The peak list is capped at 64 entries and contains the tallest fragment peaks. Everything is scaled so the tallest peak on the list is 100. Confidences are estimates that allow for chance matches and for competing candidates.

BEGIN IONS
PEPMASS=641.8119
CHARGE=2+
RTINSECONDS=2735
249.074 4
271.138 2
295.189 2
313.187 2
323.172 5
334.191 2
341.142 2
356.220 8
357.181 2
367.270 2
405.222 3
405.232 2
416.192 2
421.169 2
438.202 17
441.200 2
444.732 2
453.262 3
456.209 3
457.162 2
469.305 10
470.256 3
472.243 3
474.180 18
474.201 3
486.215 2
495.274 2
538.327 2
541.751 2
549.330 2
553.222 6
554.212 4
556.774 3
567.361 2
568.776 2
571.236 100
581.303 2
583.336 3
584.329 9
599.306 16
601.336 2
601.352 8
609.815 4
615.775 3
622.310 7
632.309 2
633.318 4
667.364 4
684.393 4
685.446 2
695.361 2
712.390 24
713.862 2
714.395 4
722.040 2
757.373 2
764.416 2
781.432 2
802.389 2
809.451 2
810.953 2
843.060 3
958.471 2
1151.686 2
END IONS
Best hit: LLELDQPPQDD
Confidence: 99%
Modifications: none
Chemical formula: C55H87N13O22
Calculated mass: 1281.6089 Da
Precursor mass error: +0.3 ppm
Bonds covered: 6 of 10
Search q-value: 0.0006
Protein match: Cathelicidin-1 (CATHL1, P22226)
Organism: Bos taurus
Measured neutral mass: 1281.609 Da
Stretches of unproven order: L1-E3, P8-Q9
Fragment matches: y(2) at 249.074, int. QPP at 323.172, b(3) at 356.220, int. LDQ at 357.181, int. DQPP at 438.202, y(4)-NH3 at 457.162, b(4) at 469.305, y(4) at 474.180, y(5)-H2O at 553.222, y(5)-NH3 at 554.212, y(5) at 571.236, b(5) at 584.329, a(6) at 684.393, b(6)-NH3 at 695.361, b(6) at 712.390, b(7) at 809.451

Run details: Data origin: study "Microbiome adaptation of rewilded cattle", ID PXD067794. The sample derives from Bos taurus. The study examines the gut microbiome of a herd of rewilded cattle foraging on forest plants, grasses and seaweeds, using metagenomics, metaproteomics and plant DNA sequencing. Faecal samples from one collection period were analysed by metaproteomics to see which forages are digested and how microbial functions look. Sample conditions: material: feces; setting: rewilded free-ranging herd, forest and coastal foraging; extract: microbial cell protein, in-gel tryptic digest. Proteolysis: trypsin. Acquired on timsTOF Pro.